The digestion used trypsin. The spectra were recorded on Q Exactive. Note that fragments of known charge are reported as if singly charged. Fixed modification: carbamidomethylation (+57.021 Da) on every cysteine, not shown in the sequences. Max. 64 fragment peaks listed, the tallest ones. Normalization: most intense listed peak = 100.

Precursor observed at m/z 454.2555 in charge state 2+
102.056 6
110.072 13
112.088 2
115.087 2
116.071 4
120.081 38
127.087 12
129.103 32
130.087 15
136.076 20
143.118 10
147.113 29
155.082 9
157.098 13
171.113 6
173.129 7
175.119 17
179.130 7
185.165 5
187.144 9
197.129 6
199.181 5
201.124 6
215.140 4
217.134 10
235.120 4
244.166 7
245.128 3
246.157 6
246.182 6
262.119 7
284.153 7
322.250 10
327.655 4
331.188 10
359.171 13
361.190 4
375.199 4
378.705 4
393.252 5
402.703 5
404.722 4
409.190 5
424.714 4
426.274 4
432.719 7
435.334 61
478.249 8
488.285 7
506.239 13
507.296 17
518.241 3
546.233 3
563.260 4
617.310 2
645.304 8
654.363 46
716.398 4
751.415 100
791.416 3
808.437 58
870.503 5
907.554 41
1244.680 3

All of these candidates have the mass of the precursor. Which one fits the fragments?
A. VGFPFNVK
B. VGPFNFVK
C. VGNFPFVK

B
b and y ions matched in the spectrum: 7 for A, 9 for B and 7 for C.

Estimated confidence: secure, 99%
Fragment matches: 120.08: F immonium | 127.09: internal GP-CO | 129.10: a2 | 130.09: y1-NH3 | 147.11: y1 | 155.08: internal GP | 157.10: b2 | 217.13: internal PF-CO | 245.13: internal PF | 246.18: y2 | 262.12: internal FN | 359.17: internal PFN | 361.19: internal NFV | 393.25: y3 | 404.72: y7++ | 409.19: internal FNF | 506.24: internal PFNF | 507.30: y4 | 645.30: b6-NH3 | 654.36: y5 | 751.42: y6 | 791.42: y7-NH3 | 808.44: y7